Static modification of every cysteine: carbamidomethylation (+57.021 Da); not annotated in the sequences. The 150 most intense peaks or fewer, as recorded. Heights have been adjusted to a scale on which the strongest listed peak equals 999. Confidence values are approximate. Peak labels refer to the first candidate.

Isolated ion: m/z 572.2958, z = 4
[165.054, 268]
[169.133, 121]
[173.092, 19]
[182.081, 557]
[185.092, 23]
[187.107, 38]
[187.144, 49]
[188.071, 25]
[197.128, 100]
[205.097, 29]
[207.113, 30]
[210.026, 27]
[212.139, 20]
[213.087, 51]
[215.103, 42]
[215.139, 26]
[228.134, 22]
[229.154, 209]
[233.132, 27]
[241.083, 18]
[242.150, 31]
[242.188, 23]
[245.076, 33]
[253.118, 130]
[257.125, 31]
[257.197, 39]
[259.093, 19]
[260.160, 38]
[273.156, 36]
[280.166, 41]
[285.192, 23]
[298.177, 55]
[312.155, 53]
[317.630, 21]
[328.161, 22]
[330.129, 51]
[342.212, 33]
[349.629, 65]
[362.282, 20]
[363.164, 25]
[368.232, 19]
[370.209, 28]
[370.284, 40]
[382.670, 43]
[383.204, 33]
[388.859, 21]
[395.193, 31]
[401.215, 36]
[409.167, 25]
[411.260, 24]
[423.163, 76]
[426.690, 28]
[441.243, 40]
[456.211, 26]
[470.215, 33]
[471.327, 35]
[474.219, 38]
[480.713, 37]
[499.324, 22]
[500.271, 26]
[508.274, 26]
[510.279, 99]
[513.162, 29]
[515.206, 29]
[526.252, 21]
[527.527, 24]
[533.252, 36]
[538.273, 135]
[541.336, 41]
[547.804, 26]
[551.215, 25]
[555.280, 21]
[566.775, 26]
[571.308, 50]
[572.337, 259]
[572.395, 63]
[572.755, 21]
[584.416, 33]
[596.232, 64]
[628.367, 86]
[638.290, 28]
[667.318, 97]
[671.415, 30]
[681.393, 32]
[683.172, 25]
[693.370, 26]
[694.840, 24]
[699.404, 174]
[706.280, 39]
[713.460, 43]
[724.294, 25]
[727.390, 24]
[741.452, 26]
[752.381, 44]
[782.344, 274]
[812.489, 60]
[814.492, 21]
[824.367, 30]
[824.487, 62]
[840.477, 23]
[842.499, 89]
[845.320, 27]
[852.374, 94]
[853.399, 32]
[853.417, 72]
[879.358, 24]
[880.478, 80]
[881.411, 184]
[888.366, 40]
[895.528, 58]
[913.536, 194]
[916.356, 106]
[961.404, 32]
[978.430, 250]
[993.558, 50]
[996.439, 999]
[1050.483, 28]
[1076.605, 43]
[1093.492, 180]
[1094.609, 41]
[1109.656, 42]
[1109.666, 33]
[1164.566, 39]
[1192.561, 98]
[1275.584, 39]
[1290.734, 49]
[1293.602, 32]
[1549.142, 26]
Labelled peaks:
- 996.439: b9
- 182.081: y1
- 782.344: b7
- 978.430: b9-H2O
- 881.411: b8
- 1093.492: b10
- 538.273: b5
- 253.118: y2
- 169.133: PV-CO internal
- 197.128: PV internal
- 510.279: a5
- 1192.561: b11
- 667.318: b6
- 880.478: y7
- 853.417: a8
- 298.177: PVT internal
- 312.155: VDP internal
- 330.129: DVD internal
- 213.087: DP internal
- 993.558: y8
- 187.144: TI-CO internal
- 1290.734: y11
- 752.381: y6
- 1076.605: y9-H2O
- 382.670: b7-H2O++
- 215.103: DV internal
- 280.166: PVT-H2O internal
- 1094.609: y9
- 370.284: IKK internal
- 257.197: KK internal
- 1164.566: a11
- 187.107: DV-CO internal
- 273.156: b3
- 401.215: b4
- 471.327: TIKK internal
- 245.076: ED internal
- 383.204: b4-H2O
- 1293.602: b12
- 500.271: KIEE internal
- 547.804: y9++
- 215.139: TI internal
- 694.840: b13-H2O++
- 411.260: PVTI internal
- 242.188: IK internal
- 185.092: DP-CO internal
- 499.324: KKIE internal
- 259.093: EE internal
- 241.083: EE-H2O internal
Candidate: GSKQHEDVDPVTIKKIEEAY [firm]
Molecular formula: C100H160N26O35
Calculated mass: 2285.1539 Da
Error: +0.1 ppm
Bonds covered: 14 of 19
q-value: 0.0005
Protein's organism: Caenorhabditis elegans
Measured neutral mass: 2285.154 Da
Cleavage: one end was not made by the enzyme

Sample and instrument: In terms of species, the sample is from Caenorhabditis elegans. Proteolytic enzyme: chymotrypsin.